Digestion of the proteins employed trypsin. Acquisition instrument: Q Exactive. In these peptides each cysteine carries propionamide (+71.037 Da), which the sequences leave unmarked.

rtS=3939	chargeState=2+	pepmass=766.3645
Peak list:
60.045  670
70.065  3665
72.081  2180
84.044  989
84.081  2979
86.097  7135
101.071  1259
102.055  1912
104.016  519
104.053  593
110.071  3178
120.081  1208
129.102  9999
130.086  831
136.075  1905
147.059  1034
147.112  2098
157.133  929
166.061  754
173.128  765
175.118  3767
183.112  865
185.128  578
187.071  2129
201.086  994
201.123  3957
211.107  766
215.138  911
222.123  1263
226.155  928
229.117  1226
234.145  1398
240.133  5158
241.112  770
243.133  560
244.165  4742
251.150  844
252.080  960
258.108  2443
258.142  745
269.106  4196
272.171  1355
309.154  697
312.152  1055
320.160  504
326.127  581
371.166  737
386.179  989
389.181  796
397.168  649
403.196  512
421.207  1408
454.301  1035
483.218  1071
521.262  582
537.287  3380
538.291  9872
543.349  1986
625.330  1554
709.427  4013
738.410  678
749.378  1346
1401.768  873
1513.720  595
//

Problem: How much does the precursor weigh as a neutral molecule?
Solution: By the relation M = (m/z − 1.00728) × 2, M is 1530.714 Da.

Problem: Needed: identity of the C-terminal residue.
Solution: It is arginine (R).

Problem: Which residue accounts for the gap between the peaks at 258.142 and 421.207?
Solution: The distance between the peaks is 163.065, which fits the residue mass of tyrosine (Y), 163.063.

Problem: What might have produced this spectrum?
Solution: EKYDEEISSLYR, probability 99%

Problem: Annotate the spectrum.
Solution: 538.29 y4; 86.10 imm(L/I); 240.13 b2-H2O; 175.12 y1; 84.08 imm(K-NH3); 102.06 a1; 136.08 imm(Y); 625.33 y5; 421.21 b3; 84.04 imm(E-H2O); 258.14 b2; 738.41 y6; 60.05 imm(S); 521.26 y4-NH3; 403.20 b3-H2O

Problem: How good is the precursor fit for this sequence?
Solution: Theoretical m/z 766.3674; mass error -3.8 ppm.

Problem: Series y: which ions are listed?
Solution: y1, y4, y5 and y6.

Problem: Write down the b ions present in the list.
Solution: b2 and b3.

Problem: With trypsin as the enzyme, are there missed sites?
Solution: 1 (after K2).